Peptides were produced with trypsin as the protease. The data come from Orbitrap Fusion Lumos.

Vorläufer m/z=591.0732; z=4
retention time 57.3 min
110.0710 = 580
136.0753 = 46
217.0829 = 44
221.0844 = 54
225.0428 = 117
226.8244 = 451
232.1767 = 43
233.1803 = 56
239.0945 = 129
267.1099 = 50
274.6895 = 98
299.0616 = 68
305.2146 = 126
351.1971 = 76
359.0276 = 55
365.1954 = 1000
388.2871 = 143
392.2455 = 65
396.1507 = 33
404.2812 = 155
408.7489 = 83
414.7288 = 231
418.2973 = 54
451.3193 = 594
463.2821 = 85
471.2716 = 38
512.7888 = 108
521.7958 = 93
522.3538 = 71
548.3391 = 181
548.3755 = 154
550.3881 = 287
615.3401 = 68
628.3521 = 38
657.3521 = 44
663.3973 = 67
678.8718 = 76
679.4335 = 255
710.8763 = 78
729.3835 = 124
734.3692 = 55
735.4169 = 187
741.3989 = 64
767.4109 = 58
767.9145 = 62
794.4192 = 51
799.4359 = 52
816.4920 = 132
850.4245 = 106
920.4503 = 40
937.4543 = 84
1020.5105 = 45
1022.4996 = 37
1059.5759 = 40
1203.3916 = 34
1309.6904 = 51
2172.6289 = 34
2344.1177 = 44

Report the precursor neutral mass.
Computed: 2360.264 Da. Method: (m/z − 1.00728) × 4.

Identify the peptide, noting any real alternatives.
[TMTpro]-SAEHVLTM[Oxidation]LNEHEVK[TMTpro]
ID confidence: 0.99

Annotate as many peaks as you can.
110.0710 is imm(H), 267.1099 is int(EH), 305.2146 is tag ion, 365.1954 is b4²⁺, 392.2455 is b1, 396.1507 is int(EHE), 408.7489 is y4²⁺, 414.7288 is b5²⁺, 451.3193 is y1, 463.2821 is b2, 471.2716 is b6²⁺, 512.7888 is b7-H2O²⁺, 521.7958 is b7²⁺, 550.3881 is y2, 657.3521 is y14³⁺, 678.8718 is y9-CH4SO²⁺, 679.4335 is y3, 710.8763 is y9²⁺, 729.3835 is b4, 735.4169 is y10-CH4SO²⁺, 767.4109 is y10²⁺, 767.9145 is y10²⁺ M+1, 816.4920 is y4, 1059.5759 is y6